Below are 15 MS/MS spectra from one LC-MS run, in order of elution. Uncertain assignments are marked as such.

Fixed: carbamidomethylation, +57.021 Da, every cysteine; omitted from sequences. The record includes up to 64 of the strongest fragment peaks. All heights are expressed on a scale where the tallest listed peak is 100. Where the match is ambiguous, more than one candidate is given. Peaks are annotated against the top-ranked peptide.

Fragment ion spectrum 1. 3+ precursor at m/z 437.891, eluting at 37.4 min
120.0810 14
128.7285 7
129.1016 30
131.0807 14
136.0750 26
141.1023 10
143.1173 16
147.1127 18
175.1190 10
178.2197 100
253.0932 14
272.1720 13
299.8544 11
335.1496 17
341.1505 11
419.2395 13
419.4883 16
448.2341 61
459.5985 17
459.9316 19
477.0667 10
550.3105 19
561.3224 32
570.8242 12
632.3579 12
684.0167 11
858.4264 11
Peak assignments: 175.12 [y1] | 335.15 [y2] | 448.23 [y3] | 561.32 [y4] | 632.36 [y5] | 253.09 [b2]
Peptide: DHAK[GG]NALLCR
Confidence: almost certain, 99%
Alternative assignments: none close
Cleavages seen: 6 of 9; Protein match: Proteinase-activated receptor 2 (F2RL1, P55085); Observed mass: 1310.651 Da

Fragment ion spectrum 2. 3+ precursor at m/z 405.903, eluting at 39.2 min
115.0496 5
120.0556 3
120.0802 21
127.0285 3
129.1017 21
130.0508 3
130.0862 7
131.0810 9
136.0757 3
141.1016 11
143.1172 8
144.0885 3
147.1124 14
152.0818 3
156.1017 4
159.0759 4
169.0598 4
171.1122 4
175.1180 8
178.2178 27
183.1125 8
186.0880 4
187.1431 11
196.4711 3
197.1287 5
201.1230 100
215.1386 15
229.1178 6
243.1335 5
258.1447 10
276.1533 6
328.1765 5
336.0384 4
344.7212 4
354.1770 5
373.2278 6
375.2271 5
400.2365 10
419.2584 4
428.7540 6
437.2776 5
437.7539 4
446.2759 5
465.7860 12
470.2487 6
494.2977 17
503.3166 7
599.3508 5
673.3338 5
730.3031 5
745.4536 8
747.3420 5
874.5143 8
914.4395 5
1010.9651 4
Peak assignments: 147.11 [y1] | 276.15 [y2] | 375.23 [y3] | 503.32 [y4] | 745.45 [y5] | 373.23 [y5++] | 874.51 [y6] | 437.75 [y6++] | 494.30 [y7++] | 229.12 [b2] | 129.10 [y1-H2O] | 130.09 [y1-NH3] | 258.14 [y2-H2O] | 428.75 [y6-H2O++] | 201.12 [a2] | 215.14 [internal-LE-CO] | 243.13 [internal-LE] | 599.35 [internal-EK[GG]KV]
Peptide: DILEK[GG]KVEK
Confidence: highly likely, 90%
Alternative assignments: DILEKK[GG]VEK - less likely, 5%
The site of the modification is ambiguous.
Cleavages seen: 7 of 8; Protein match: Heat shock protein HSP 90-alpha (HSP90AA1, P07900); Observed mass: 1214.687 Da

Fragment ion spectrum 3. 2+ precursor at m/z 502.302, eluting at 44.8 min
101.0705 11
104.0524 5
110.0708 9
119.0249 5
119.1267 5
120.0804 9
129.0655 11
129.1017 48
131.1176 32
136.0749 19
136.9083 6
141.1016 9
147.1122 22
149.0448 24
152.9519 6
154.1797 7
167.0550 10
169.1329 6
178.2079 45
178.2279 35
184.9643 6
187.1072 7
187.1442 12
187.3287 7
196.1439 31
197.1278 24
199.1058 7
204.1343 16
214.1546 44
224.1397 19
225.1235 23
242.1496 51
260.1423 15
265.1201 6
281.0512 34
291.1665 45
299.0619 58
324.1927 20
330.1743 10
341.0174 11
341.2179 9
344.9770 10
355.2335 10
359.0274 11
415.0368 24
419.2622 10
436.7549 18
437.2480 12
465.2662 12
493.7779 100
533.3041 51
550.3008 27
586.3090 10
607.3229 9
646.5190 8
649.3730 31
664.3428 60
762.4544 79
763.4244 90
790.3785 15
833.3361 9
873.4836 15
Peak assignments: 147.11 [y1] | 204.13 [y2] | 291.17 [y3] | 419.26 [y4] | 550.30 [y5] | 649.37 [y6] | 762.45 [y7] | 242.15 [b2] | 355.23 [b3] | 129.10 [y1-H2O] | 187.11 [y2-NH3] | 873.48 [y8-NH3] | 436.75 [y8-H2O++] | 437.25 [y8-NH3++] | 224.14 [b2-H2O] | 225.12 [b2-NH3] | 214.15 [a2] | 341.22 [internal-QLV] | 101.07 [Imm-Q] | 104.05 [Imm-M]
Peptide: LQLVMKSGK
Confidence: almost certain, 99%
Alternative assignments: none close
Cleavages seen: 7 of 8; Protein match: Large ribosomal subunit protein eL30 (RPL30, P62888); Observed mass: 1002.589 Da

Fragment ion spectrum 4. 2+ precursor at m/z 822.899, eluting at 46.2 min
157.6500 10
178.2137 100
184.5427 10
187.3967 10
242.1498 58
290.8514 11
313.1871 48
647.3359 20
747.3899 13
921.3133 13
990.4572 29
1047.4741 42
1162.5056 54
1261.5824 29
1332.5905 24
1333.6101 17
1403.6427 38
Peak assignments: 647.34 [y4] | 990.46 [y7] | 1047.47 [y8] | 1162.51 [y9] | 1261.58 [y10] | 1403.64 [y12] | 242.15 [b2] | 313.19 [b3]
Peptide: LQAAVDGPMDK[GG]KEE
Confidence: about even, 50%
Alternative assignments: LQAAVDGPMDKK[GG]EE - about even, 50%
The site of the modification is ambiguous.
Protein match: B-cell receptor-associated protein 31 (BCAP31, P51572); Observed mass: 1643.783 Da

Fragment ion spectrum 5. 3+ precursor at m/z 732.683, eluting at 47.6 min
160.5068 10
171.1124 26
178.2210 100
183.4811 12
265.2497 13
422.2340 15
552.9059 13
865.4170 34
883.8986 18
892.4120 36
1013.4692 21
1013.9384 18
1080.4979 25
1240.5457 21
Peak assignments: 422.23 [y3] | 865.42 [y7] | 1080.50 [y9] | 1240.55 [y10] | 892.41 [y14++] | 1013.47 [y16++] | 171.11 [b2] | 883.90 [y14-NH3++]
Peptide: VALETAEK[GG]CSQSNNQFQK
Confidence: highly likely, 90%
Alternative assignments: none close
Cleavages seen: 6 of 17; Protein match: Active breakpoint cluster region-related protein (ABR, Q12979); Observed mass: 2195.027 Da

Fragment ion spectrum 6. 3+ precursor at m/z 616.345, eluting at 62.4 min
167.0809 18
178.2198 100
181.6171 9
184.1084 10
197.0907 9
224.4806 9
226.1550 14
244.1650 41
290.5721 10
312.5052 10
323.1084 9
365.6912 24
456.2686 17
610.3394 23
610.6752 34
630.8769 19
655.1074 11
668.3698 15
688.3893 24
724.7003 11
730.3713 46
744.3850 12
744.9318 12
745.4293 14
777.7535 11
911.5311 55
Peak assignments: 244.17 [y2] | 911.53 [y8] | 456.27 [y8++] | 630.88 [y11++] | 688.39 [y12++] | 744.93 [y13++] | 226.16 [y2-H2O] | 744.39 [b13-NH3++] | 610.34 [precursor-H2O+++] | 610.68 [precursor-NH3+++] | 668.37 [internal-PGK[GG]ATV] | 745.43 [y13++ M+1]
Peptide: QMVIDVLHPGK[GG]ATVPK
Confidence: highly likely, 90%
Alternative assignments: none close
Cleavages seen: 5 of 15; Protein match: Small ribosomal subunit protein eS24 (RPS24, P62847); Observed mass: 1846.013 Da

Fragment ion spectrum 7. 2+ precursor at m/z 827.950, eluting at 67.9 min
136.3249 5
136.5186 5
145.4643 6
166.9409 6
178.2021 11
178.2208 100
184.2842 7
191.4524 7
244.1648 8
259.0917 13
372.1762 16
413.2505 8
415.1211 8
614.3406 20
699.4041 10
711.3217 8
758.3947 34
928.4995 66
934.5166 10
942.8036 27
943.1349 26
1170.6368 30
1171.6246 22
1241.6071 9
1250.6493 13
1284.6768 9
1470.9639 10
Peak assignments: 614.34 [y5] | 758.39 [y7] | 928.50 [y9] | 1170.64 [y10] | 259.09 [b2] | 372.18 [b3] | 413.25 [internal-K[GG]VA]
Peptide: EELLK[GG]VAGSPGWVR
Confidence: highly likely, 90%
Alternative assignments: none close
Cleavages seen: 6 of 13; Protein match: Amino acid transporter heavy chain SLC3A2 (SLC3A2, P08195); Observed mass: 1653.885 Da

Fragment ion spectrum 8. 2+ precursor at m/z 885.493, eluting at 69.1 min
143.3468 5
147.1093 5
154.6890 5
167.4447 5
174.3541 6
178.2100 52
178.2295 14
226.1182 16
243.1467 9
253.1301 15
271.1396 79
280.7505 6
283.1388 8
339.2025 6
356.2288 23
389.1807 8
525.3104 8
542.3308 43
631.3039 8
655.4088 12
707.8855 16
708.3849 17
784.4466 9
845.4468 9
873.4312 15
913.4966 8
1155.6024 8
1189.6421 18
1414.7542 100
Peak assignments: 542.33 [y5] | 655.41 [y6] | 784.45 [y7] | 913.50 [y8] | 1189.64 [y10] | 1414.75 [y12] | 707.89 [y12++] | 356.23 [b2] | 525.31 [y5-NH3] | 339.20 [b2-NH3] | 226.12 [internal-PQ] | 283.14 [internal-PGQ] | 389.18 [internal-PQY] | 631.30 [internal-PQYLE] | 708.38 [y12++ M+1]
Peptide: LK[GG]PQYLEELPGQLK
Confidence: highly likely, 90%
Alternative assignments: none close
Cleavages seen: 6 of 13; Protein match: Glutathione S-transferase Mu 3 (GSTM3, P21266); Observed mass: 1768.971 Da

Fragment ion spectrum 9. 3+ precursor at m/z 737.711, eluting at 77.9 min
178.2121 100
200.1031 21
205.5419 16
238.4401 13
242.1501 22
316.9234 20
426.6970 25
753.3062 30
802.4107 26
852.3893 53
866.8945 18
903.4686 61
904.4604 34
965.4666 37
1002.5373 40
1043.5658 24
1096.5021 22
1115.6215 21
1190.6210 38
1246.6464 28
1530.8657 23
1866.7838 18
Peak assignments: 903.47 [y7] | 1002.54 [y8] | 1115.62 [y9] | 1246.65 [y10] | 753.31 [b7] | 852.39 [b8] | 426.70 [b8++] | 965.47 [b9] | 1096.50 [b10]
Peptide: DHADSNIVIMLVGNK[GG]SDLR
Confidence: highly likely, 90%
Alternative assignments: none close
Cleavages seen: 6 of 18; Observed mass: 2210.111 Da

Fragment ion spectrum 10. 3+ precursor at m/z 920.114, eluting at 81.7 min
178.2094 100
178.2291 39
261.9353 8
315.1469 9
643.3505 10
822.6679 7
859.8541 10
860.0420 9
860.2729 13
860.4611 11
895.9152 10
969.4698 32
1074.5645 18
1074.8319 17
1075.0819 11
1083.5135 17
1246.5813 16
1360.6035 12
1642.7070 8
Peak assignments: 643.35 [y4] | 969.47 [y7] | 1083.51 [y8] | 1246.58 [y9] | 1360.60 [y10] | 315.15 [b2]
Peptide: WQDLEVGQVVMLNYNPDNPK[GG]ER
Confidence: highly likely, 90%
Alternative assignments: none close
Cleavages seen: 6 of 21; Protein match: E3 ubiquitin-protein ligase UHRF1 (UHRF1, Q96T88); Observed mass: 2757.320 Da

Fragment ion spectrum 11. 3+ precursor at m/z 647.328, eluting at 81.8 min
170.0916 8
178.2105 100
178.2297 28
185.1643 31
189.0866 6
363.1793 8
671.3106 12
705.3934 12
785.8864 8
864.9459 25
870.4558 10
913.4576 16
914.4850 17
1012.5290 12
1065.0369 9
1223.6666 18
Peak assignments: 913.46 [y6] | 1012.53 [y7] | 671.31 [b6]
Peptide: SPQQVMGSLVK[GG]DYFAR
Confidence: about even, 60%
Alternative assignments: another sequence or form - about even, 40%
Observed mass: 1938.962 Da

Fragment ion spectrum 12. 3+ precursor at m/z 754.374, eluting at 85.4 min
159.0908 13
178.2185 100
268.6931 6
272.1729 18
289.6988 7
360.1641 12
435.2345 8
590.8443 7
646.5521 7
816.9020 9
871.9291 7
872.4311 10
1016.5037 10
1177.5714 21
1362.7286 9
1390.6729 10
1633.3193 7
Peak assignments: 272.17 [y2] | 435.23 [y3] | 1177.57 [y8] | 1390.67 [y10] | 816.90 [y12++] | 871.93 [y13-H2O++] | 872.43 [y13-NH3++] | 159.09 [Imm-W]
Peptide: GGSWIQEINVAEK[GG]NWYPR
Confidence: highly likely, 90%
Alternative assignments: none close
Cleavages seen: 5 of 17; Protein match: DNA-dependent protein kinase catalytic subunit (PRKDC, P78527); Observed mass: 2260.100 Da

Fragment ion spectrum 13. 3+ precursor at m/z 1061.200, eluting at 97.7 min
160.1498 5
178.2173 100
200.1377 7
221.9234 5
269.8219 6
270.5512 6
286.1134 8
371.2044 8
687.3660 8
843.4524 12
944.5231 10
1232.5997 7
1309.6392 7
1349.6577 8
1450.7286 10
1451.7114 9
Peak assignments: 687.37 [y6] | 843.45 [y8] | 944.52 [y9] | 1349.66 [y12] | 1450.73 [y13] | 286.11 [b3]
Peptide: GNNIVTYEWAK[GG]DLLTNYQTGVLENSPK
Confidence: about even, 60%
Alternative assignments: another sequence or form - about even, 40%
Observed mass: 3180.578 Da

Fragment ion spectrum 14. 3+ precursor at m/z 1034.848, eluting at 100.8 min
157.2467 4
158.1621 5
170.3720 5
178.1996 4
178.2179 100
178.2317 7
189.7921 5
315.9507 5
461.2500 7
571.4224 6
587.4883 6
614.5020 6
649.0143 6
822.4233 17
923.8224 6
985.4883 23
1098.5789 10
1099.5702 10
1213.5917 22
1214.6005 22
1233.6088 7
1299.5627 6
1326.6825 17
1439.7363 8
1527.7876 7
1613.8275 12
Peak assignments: 822.42 [y6] | 985.49 [y7] | 1098.58 [y8] | 1213.59 [y9] | 1326.68 [y10] | 1613.83 [y13] | 461.25 [b3] | 1214.60 [y9 M+1]
Peptide: FAK[GG]ATGATQQDANASSLLDIYSFWLNR
Confidence: highly likely, 90%
Alternative assignments: none close
Cleavages seen: 7 of 26; Protein match: Isoform 3 of Nucleolar and coiled-body phosphoprotein 1 (NOLC1, Q14978-3); Observed mass: 3101.522 Da

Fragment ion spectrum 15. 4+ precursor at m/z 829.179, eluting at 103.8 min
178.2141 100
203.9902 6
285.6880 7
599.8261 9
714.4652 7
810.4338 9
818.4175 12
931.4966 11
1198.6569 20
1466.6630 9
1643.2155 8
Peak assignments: 818.42 [y6] | 931.50 [y7] | 1198.66 [y10] | 599.83 [y10++]
Peptide: FMCAQLPNPVLDSISIIDTPGILSGEK[GG]QR
Confidence: about even, 60%
Alternative assignments: another sequence or form - about even, 40%
Observed mass: 3312.687 Da

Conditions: Origin (species): Homo sapiens. Sample conditions: strain: HEK293T; material: cells; genotype: mysterin ATPase mutant (K2426A/K2775A) overexpression; extract: K-ε-GG ubiquitin remnant peptide enrichment. The enzyme used for digestion was trypsin. Spectra were acquired by HCD fragmentation; the instrument was Orbitrap Fusion Lumos.